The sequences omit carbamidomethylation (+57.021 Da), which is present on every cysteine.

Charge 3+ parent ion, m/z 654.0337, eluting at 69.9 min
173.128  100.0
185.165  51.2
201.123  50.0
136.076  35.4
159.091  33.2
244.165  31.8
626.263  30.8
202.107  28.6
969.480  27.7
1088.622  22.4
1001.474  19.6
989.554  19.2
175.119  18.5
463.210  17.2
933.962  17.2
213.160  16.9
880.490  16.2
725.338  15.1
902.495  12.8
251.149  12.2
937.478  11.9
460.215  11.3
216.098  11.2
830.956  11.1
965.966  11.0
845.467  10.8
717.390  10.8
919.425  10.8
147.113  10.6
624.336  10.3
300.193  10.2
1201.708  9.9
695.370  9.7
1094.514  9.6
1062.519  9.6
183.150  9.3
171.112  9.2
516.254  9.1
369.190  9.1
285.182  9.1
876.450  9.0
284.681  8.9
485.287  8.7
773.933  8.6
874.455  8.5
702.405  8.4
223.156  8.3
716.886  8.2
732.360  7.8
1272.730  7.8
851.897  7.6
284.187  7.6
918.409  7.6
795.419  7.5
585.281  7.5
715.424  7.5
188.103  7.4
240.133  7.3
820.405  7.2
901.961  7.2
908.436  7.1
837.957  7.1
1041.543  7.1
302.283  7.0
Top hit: SIVADTTAIVSSLHHALPK
ID confidence: 0.99
Other candidates: none in contention
Modified residues: none
Formula: C87H146N24O27
Calculated monoisotopic mass: 1959.0789 Da
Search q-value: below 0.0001
Protein match: 1,3-beta-glucan synthase (Esi_0338_0032, D7FY26)
Protein positions: 1008-1026
Species: Ectocarpus siliculosus
Measured neutral mass: 1959.079 Da
Fragment ions:
- 147.11: y1
- 244.17: y2
- 702.41: y6
- 989.55: y9
- 1088.62: y10
- 1201.71: y11
- 830.96: y16++
- 880.49: y17++
- 201.12: b2
- 300.19: b3
- 173.13: a2

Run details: organism=Ectocarpus siliculosus. Sample details: strain: Ec32; material: histones from isolated nuclei; extract: acid-extracted histones, SDS-PAGE gel band, protease digest. Enzyme: trypsin. How were the spectra acquired? On Q Exactive HF-X, using HCD.